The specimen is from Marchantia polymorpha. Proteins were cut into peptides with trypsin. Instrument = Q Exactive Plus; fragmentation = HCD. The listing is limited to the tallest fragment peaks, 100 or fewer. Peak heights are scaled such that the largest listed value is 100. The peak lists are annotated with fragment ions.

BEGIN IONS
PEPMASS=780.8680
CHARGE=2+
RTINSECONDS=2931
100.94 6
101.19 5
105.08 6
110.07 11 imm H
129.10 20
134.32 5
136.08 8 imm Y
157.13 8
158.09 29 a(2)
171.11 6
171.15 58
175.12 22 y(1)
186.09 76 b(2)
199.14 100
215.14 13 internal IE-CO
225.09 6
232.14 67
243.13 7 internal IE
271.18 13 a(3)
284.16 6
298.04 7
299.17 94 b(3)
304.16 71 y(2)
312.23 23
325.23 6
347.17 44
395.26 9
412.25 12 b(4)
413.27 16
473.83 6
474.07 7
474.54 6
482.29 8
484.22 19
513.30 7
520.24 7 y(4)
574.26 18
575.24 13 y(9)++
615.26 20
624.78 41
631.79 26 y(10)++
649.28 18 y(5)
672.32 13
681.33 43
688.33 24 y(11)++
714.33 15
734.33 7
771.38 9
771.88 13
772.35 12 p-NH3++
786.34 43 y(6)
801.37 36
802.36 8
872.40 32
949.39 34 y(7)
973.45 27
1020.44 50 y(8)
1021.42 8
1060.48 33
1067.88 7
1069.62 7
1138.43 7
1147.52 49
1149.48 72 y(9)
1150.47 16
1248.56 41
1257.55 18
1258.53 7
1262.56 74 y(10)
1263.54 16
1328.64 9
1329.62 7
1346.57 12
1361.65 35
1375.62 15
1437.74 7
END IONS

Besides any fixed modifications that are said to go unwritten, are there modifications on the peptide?
None.

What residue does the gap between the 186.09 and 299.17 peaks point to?
Gap: 113.08 | Match: leucine or isoleucine (L/I) | Residue mass: 113.08

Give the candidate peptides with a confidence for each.
1. NAIIEAYHETDER [very high]

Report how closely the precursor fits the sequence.
By calculation the m/z is 780.8681, which means an error of -0.1 ppm.

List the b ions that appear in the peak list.
b2, b3 and b4.

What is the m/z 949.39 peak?
The peak at m/z 949.39 is the ion y(7), which here means the last 7 residues (YHETDER), charge 1+.